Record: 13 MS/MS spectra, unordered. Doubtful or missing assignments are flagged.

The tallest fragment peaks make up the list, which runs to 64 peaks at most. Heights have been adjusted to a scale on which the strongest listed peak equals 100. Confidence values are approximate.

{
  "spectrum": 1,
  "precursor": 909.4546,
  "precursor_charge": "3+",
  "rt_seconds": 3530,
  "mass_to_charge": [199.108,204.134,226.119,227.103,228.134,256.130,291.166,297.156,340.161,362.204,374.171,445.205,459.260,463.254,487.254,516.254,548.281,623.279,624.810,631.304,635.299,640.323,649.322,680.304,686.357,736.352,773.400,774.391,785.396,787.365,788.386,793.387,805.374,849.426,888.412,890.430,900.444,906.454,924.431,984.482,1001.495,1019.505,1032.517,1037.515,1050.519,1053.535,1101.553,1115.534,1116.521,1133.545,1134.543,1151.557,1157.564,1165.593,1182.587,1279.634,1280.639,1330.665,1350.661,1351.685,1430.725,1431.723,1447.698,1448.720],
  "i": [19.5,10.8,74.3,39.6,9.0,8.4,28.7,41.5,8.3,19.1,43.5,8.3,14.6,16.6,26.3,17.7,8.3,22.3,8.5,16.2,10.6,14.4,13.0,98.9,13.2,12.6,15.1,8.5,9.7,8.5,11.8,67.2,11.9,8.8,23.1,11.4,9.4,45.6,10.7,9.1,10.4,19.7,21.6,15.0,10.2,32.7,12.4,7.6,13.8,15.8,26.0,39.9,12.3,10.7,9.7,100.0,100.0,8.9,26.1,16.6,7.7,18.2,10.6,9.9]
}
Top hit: not identified

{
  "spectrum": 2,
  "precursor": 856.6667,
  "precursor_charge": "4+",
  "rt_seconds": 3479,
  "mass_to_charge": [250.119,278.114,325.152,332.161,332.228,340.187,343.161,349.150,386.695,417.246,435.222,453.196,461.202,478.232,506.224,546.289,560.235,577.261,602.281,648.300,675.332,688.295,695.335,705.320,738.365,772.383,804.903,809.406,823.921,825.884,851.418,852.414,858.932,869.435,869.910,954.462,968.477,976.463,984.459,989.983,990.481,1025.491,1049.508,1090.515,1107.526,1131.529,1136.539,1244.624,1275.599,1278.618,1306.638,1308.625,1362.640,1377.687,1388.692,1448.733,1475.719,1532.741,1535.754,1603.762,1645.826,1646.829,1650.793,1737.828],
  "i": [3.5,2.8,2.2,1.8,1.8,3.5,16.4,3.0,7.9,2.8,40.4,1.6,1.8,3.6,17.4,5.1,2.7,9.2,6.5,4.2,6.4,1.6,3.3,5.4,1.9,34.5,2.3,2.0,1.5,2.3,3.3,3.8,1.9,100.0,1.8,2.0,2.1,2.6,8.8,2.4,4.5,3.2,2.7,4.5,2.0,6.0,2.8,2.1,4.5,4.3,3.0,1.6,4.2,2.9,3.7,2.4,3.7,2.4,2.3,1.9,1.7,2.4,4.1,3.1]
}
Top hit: SVN[Deamidated]YAAGLSPYADKGKC[Carbamidomethyl]GLPEIFDPPEELER, 60%
Annotation:
332.161,internal-PYA
340.187,internal-LPE
386.695,y_6^2
417.246,y_3
435.222,y_7^2
453.196,internal-PPEE
478.232,internal-YADK
546.289,y_4
602.281,internal-PEIFD
675.332,y_5
772.383,y_6
851.418,y_7-18
852.414,b_24^3
869.435,y_7
968.477,b_19-18^2
984.459,y_8
1090.515,b_21^2
1131.529,y_9
1244.624,y_10

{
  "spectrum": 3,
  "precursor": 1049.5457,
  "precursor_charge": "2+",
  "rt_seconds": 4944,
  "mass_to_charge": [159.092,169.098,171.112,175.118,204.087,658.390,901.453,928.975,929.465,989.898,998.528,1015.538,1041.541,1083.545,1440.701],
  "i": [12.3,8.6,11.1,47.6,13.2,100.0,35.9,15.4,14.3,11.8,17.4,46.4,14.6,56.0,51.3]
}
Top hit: AVAPSIIFFDELDALAVER with a sodium ion in place of a proton (+21.982 Da) (unlocalised), 40%
Annotation:
169.098,internal-AP
171.112,b_2
175.118,y_1
658.390,y_6
928.975,y_16^2
1015.538,y_9
1083.545,b_10
1440.701,b_13

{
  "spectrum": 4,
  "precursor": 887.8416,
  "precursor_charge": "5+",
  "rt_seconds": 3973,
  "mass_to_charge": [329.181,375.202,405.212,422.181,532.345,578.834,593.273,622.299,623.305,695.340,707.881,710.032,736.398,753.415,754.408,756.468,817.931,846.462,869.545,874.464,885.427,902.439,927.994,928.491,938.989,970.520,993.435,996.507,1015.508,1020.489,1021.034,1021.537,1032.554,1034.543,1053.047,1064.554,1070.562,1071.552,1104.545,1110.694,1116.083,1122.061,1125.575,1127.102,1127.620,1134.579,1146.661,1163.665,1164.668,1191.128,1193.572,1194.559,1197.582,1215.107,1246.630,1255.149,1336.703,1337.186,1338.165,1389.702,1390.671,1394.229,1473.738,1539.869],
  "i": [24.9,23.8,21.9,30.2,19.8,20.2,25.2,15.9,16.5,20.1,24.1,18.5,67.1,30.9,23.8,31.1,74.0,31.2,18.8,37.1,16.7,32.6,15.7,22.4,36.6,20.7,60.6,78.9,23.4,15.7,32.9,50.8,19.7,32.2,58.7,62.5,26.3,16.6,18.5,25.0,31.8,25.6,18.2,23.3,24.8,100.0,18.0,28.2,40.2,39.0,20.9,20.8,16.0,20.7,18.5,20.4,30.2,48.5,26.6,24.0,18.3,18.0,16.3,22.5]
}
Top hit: GLVQNDFAGISEEQC[Carbamidomethyl]LYQIYIDELYGGLQRPSEDEKKK isolated at M+2, 85%
Annotation:
329.181,internal-AGIS
405.212,internal-LYQ
532.345,y_4
707.881,y_12^2
736.398,y_13^2
817.931,y_14^2
874.464,y_15^2
902.439,b_9
938.989,y_16^2
996.507,y_17^2
1015.508,b_10
1053.047,y_18^2
1125.575,y_19-18^2
1134.579,y_19^2
1191.128,y_20^2
1246.630,y_21-17^2
1255.149,y_21^2
1336.703,y_22^2

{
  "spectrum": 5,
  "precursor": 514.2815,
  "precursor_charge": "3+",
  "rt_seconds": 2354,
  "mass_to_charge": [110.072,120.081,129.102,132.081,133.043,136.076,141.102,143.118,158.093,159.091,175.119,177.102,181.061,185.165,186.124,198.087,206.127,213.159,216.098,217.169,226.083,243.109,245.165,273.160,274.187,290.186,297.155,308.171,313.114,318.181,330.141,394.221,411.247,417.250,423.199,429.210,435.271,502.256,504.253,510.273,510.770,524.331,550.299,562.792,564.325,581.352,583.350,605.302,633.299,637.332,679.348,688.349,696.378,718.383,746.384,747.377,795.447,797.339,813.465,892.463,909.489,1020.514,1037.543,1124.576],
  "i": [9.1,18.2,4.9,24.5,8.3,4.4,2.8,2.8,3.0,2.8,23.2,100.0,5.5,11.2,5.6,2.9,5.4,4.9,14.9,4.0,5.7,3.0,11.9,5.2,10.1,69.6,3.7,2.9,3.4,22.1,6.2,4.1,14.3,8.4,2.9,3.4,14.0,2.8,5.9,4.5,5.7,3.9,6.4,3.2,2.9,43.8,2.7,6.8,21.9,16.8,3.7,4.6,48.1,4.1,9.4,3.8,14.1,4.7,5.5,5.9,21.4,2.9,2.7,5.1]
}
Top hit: [Carbamidomethyl]-FLVSQNVDGLHVR, 70%
Annotation:
110.072,Imm-H
120.081,Imm-F
158.093,y_1-17
175.119,y_1
177.102,a_1
185.165,internal-LV-28
198.087,internal-SQ-18
206.127,y_3^2
213.159,internal-LV
216.098,internal-SQ
243.109,internal-QN
274.187,y_2
290.186,a_2
308.171,internal-GLH
318.181,b_2
330.141,internal-SQN
394.221,y_3-17
411.247,y_3
417.250,b_3
423.199,internal-DGLH
429.210,internal-VSQN
510.273,y_9-18^2
510.770,y_9-17^2
524.331,y_4
562.792,y_10^2
564.325,y_5-17
581.352,y_5
679.348,y_6-17
696.378,y_6
718.383,a_6
746.384,b_6
795.447,y_7
892.463,y_8-17
909.489,y_8
1020.514,y_9-17
1037.543,y_9
1124.576,y_10

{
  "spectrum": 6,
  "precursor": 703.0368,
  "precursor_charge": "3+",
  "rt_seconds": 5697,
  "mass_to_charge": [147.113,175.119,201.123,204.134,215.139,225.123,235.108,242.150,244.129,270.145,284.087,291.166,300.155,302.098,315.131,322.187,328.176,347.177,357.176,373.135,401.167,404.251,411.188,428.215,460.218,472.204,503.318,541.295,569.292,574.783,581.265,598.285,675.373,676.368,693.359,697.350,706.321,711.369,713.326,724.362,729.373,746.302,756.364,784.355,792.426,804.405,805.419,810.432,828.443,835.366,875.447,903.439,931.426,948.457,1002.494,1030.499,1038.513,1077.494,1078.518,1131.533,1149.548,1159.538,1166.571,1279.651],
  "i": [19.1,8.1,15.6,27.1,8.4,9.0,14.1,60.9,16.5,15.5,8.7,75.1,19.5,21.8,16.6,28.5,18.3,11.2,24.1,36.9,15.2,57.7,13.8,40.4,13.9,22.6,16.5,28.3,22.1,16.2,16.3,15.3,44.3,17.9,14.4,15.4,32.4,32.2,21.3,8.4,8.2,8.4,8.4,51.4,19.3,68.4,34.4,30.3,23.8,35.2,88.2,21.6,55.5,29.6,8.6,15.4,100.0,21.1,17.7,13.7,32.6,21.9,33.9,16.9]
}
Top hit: IQDALSTVLQYAED[Carbamidomethyl]VLSGK, 70%
Annotation:
147.113,y_1
201.123,internal-LS
204.134,y_2
225.123,b_2-17
235.108,internal-YA
242.150,b_2
284.087,internal-ED[Carbamidomethyl]-18
291.166,y_3
300.155,internal-DAL
302.098,internal-ED[Carbamidomethyl]
315.131,internal-QDA
357.176,b_3
373.135,internal-AED[Carbamidomethyl]
401.167,internal-ED[Carbamidomethyl]V
404.251,y_4
411.188,b_4-17
428.215,b_4
472.204,internal-AED[Carbamidomethyl]V
503.318,y_5
541.295,b_5
574.783,y_10-18^2
675.373,y_6
711.369,b_7-18
729.373,b_7
804.405,y_7
810.432,b_8-18
828.443,b_8
875.447,y_8
1038.513,y_9
1149.548,y_10-17
1166.571,y_10
1279.651,y_11

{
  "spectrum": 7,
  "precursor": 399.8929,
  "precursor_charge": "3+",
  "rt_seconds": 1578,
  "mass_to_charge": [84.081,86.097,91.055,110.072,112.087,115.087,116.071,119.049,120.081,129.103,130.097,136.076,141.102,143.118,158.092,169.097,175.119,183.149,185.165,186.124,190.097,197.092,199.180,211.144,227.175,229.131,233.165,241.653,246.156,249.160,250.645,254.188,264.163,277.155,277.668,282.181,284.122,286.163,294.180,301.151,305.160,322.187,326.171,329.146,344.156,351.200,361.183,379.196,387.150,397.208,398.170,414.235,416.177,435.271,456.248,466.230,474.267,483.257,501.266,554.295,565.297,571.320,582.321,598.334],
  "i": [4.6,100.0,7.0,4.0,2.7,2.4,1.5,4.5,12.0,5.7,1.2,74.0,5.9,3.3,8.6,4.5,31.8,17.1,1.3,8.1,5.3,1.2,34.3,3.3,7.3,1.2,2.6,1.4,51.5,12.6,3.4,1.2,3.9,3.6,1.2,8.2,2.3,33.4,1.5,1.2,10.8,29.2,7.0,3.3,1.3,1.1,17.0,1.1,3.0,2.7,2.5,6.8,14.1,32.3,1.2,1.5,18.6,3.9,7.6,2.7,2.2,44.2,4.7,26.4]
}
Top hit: [Carbamidomethyl]-LKDSVYIFR, 55%; or LK[Carbamidomethyl]DSVYIFR, 15%
The peaks do not settle the modification site.
Annotation (top candidate):
84.081,Imm-K-17
86.097,Imm-L/I
112.087,Imm-R-17
120.081,Imm-F
136.076,Imm-Y
141.102,b_2-18^2
143.118,a_1
158.092,y_1-17
175.119,y_1
249.160,internal-YI-28
277.155,internal-YI
282.181,b_2-17
305.160,y_2-17
322.187,y_2
397.208,b_3-17
414.235,b_3
435.271,y_3
483.257,b_4-18
501.266,b_4
582.321,b_5-18
598.334,y_4

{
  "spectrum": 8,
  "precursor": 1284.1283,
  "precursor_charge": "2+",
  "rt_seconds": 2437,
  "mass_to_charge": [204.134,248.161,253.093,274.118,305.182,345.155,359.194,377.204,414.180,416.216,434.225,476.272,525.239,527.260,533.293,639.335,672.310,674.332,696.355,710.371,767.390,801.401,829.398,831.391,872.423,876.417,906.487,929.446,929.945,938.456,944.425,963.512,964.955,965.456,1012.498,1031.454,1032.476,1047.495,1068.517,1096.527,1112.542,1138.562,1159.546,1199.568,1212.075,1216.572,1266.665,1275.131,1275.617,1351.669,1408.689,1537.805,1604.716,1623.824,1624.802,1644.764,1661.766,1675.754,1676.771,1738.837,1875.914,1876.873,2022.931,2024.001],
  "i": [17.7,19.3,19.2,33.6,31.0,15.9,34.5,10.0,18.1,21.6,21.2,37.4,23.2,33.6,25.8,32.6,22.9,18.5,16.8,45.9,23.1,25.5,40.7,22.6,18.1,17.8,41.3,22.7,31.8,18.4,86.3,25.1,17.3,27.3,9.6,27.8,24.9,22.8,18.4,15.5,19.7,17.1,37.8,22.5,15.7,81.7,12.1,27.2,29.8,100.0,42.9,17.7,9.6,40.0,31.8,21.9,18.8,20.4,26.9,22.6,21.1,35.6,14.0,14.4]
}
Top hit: SWASLFHDSK[Carbamidomethyl]PSSSSPVAYVETK, 70%
Annotation:
248.161,y_2
253.093,internal-HD
274.118,b_2
345.155,b_3
359.194,y_3-18
377.204,y_3
414.180,b_4-18
476.272,y_4
525.239,internal-HDSK[Carbamidomethyl]
527.260,b_5-18
639.335,y_5
674.332,b_6-18
710.371,y_6
801.401,a_7
829.398,b_7
831.391,b_15^2
906.487,y_8
929.446,b_17^2
929.945,y_17-17^2
938.456,y_17^2
944.425,b_8
964.955,b_18^2
965.456,b_18^2 M+1
1031.454,b_9
1068.517,y_19^2
1138.562,y_21-18^2
1216.572,b_10
1275.131,precursor-18^2
1275.617,precursor-17^2
1351.669,y_13
1623.824,y_15
1661.766,b_15
1738.837,y_16
1875.914,y_17

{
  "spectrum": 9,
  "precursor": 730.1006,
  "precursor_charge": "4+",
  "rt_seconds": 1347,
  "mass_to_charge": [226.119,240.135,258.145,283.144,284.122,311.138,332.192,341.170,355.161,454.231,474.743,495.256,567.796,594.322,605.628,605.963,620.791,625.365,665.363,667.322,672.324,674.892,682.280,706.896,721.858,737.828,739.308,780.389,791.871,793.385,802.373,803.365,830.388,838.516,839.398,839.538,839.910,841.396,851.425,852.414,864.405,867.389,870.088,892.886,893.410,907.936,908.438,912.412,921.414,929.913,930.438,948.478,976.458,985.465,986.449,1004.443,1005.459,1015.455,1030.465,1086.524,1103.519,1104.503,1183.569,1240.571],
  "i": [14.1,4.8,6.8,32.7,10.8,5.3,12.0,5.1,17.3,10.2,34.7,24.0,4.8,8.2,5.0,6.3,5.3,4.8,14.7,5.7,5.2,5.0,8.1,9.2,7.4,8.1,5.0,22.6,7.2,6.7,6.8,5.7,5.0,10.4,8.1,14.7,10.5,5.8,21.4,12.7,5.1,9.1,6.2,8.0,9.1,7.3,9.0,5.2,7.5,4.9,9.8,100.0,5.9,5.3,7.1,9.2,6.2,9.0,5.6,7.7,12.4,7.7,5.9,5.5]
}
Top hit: FYGKNSSYVHGGLDSNGK[Carboxymethyl]PADAVYGQK, 25%; or FYGK[Carboxymethyl]NSSYVHGGLDSNGKPADAVYGQK, 10%
The peaks do not settle the modification site.
Annotation (top candidate):
258.145,y_2-17
283.144,a_2
284.122,internal-PAD
311.138,b_2
332.192,y_3
355.161,internal-PADA
454.231,internal-PADAV
474.743,y_9^2
495.256,y_4
567.796,y_10^2
594.322,y_5
620.791,b_11^2
665.363,y_6
780.389,y_7
802.373,y_15-17^2
839.398,y_16^2
851.425,y_8
948.478,y_9
976.458,b_18-18^2
985.465,b_18^2
1183.569,b_10
1240.571,b_11

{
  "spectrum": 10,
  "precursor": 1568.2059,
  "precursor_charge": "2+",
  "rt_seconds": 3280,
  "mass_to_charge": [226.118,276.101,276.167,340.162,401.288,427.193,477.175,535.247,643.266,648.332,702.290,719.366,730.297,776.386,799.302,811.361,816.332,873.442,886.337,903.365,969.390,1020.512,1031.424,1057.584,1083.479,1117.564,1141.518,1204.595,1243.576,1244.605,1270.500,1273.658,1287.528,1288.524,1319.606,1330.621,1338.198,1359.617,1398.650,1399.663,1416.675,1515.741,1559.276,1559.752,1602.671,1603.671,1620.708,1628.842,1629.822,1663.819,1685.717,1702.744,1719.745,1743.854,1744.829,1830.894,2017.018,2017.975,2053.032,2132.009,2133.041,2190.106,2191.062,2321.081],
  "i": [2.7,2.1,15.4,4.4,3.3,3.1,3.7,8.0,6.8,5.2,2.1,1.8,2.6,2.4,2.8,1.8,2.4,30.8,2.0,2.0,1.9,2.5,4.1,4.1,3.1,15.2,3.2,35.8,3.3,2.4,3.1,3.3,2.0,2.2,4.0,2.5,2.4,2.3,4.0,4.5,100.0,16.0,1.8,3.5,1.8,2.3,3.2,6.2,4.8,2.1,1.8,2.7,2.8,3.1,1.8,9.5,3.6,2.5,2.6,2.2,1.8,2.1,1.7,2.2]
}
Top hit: TC[Propionamide]NSPQNSTDSVSDIVPDSPFPGALGSDTR, 40%
Annotation:
226.118,internal-PQ
276.101,b_2
276.167,y_2
340.162,internal-PQN
427.193,internal-NSPQ
477.175,b_4
535.247,y_5
643.266,internal-PQNSTD
648.332,y_6
702.290,b_6
719.366,y_7
776.386,y_8
799.302,b_7-17
816.332,b_7
873.442,y_9
886.337,b_8-17
903.365,b_8
1020.512,y_10
1117.564,y_11
1204.595,y_12
1287.528,b_12-18
1288.524,b_12-17
1319.606,y_13
1398.650,y_14-18
1399.663,y_14-17
1416.675,y_14
1515.741,y_15
1602.671,b_15-18
1603.671,b_15-17
1628.842,y_16
1719.745,b_16
1743.854,y_17
1830.894,y_18
2132.009,y_21

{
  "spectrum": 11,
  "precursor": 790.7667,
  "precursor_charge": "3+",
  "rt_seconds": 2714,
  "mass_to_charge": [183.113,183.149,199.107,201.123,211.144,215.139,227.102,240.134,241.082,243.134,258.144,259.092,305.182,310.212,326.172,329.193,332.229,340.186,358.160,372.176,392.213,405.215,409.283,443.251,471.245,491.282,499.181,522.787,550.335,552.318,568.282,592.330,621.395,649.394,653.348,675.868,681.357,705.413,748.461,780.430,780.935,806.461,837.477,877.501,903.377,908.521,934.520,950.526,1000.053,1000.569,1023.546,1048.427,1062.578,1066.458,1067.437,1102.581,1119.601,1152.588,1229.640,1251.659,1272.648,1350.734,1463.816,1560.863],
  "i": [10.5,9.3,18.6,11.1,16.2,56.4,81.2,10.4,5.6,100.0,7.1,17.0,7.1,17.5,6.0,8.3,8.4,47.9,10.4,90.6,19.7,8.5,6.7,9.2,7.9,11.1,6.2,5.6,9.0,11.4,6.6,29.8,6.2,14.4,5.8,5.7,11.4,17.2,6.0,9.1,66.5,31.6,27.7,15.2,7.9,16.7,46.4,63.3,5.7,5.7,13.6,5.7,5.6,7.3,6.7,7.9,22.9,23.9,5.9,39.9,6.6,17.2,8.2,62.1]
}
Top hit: IEEVPELPLVVEDKVEGYK[Carbamidomethyl]K, 70%; or IEEVPELPLVVEDKVEGYKK[Carbamidomethyl], 5%
The peaks do not settle the modification site.
Annotation (top candidate):
183.149,internal-LP-28
199.107,internal-PE-28
211.144,internal-LP
215.139,a_2
227.102,internal-PE
241.082,internal-EE-18
243.134,b_2
259.092,internal-EE
310.212,internal-PLV
326.172,internal-EVP
332.229,y_2
340.186,internal-PEL
358.160,internal-EEV
372.176,b_3
409.283,internal-PLVV
443.251,a_4
471.245,b_4
552.318,y_4
568.282,y_9-17^2
649.394,internal-PELPLV
653.348,internal-PLVVED
675.868,y_11^2
681.357,y_5
780.430,y_6
780.935,y_13^2
837.477,y_14^2
908.521,y_7
950.526,y_16^2
1000.053,y_17^2
1023.546,y_8
1152.588,y_9
1251.659,y_10
1350.734,y_11
1463.816,y_12
1560.863,y_13

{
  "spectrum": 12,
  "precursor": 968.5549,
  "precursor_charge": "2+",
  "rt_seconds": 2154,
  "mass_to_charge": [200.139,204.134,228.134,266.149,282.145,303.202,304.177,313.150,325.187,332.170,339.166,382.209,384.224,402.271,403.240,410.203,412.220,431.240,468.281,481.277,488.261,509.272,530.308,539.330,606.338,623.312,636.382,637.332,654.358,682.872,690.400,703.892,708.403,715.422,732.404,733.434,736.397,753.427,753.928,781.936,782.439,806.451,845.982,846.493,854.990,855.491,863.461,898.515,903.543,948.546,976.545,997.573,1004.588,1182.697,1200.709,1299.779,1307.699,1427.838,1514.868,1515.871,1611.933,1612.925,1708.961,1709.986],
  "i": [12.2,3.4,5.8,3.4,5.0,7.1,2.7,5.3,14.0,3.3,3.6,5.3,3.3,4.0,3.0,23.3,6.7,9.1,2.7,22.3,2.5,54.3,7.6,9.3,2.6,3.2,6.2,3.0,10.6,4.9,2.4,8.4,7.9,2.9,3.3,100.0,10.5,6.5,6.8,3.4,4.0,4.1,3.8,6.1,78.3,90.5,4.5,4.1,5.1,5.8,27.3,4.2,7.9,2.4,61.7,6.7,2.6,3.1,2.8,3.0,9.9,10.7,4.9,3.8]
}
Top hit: none found

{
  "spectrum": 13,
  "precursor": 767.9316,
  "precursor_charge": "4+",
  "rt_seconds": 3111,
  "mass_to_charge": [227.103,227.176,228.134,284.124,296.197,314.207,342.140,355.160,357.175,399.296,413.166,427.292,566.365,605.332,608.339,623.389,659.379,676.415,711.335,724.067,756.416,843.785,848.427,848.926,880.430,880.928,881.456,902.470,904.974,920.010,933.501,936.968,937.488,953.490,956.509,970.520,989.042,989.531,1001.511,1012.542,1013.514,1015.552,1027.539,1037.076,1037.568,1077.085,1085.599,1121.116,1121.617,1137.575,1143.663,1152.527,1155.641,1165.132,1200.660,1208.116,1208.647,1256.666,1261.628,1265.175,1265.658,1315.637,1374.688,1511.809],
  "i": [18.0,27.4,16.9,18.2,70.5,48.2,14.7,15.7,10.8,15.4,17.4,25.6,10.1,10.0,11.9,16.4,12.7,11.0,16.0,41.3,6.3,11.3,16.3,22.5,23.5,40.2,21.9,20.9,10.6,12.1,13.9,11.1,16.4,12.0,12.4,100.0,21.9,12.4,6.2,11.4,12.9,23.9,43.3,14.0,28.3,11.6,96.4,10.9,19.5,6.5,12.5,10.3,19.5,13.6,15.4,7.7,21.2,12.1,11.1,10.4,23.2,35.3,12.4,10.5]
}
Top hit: ISIIINSSAPPHTILNELK[Carbamidomethyl]PEQVEQLK, 30%
Annotation:
296.197,b_3-18
314.207,b_3
355.160,internal-PEQ
357.175,internal-LNE
399.296,a_4
427.292,b_4
711.335,internal-PEQVEQ
724.067,y_18^3
756.416,y_12^2
843.785,y_22^3
920.010,y_15^2
953.490,y_8-17
970.520,y_8
1037.076,y_17^2
1077.085,y_18-17^2
1085.599,y_18^2
1121.116,y_19^2
1121.617,y_19^2 M+1
1155.641,y_9
1256.666,y_22-17^2
1265.175,y_22^2
1511.809,y_12

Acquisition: The sample was taken from Homo sapiens. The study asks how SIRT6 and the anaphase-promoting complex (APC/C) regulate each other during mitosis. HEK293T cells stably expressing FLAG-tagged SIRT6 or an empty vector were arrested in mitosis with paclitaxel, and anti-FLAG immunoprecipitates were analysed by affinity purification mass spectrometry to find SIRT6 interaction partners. Conditions of this sample: strain: HEK293T; material: cells; treatment: paclitaxel (mitotic arrest); time: mitosis; medium: DMEM with 10% fetal bovine serum; extract: anti-FLAG immunoprecipitation, in-gel digest. Digestion: trypsin. Spectra were recorded on Q Exactive HF using HCD fragmentation.